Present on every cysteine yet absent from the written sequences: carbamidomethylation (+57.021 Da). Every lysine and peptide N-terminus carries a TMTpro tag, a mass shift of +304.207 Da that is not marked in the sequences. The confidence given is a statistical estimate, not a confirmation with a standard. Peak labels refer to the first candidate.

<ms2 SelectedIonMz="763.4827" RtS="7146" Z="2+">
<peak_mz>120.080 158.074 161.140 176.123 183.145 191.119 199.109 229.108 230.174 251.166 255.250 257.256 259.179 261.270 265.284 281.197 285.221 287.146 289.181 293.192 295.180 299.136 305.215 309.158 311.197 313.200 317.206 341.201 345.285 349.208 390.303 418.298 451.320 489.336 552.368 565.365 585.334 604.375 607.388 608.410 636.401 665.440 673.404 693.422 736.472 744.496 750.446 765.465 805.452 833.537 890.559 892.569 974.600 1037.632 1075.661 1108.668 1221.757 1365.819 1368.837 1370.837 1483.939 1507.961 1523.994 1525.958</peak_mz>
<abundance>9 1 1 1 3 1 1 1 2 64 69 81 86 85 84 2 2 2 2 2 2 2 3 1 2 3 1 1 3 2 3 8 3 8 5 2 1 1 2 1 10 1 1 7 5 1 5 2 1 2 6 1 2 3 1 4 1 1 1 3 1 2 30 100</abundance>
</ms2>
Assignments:
y(1)+ 451.32
y(2)+ 552.37
y(5)+ 833.54
y(6)+ 890.56
y(7)+ 1037.63
y(8)+ 1108.67
b(1)+ 418.30
b(2)+ 489.34
b(3)+ 636.40
b(4)+ 693.42
b(7)+ 974.60
y(4)-H2O+ 744.50
a(1)+ 390.30
a(3)+ 608.41
precursor+ 1525.96
imm(F) 120.08
whole tag 305.22
Ranked matches:
* IAFGAPLTK 90%
Theoretical neutral mass: 1524.9525 Da | Mass error: -1.1 ppm | Share of listed intensity explained: 23% | Cleavages seen: 6 of 8 | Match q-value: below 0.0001 | From protein: Short-chain specific acyl-CoA dehydrogenase, mitochondrial (Acads, G3HI59) | Protein positions: 298-306 | Taxon: Cricetulus griseus | Order taken from the database: A5-L7

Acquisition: Taxon: Cricetulus griseus. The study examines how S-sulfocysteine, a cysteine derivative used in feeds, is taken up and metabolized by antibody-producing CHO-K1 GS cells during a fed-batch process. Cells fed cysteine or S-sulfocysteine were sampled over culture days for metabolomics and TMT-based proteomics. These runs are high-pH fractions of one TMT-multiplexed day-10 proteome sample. Experimental condition: run type: fraction series; strain: CHO-K1 GS; material: cells; extract: tryptic peptides, high pH reversed-phase fraction; fraction: fraction 4. Proteolysis was carried out with trypsin. Which instrument? timsTOF Pro.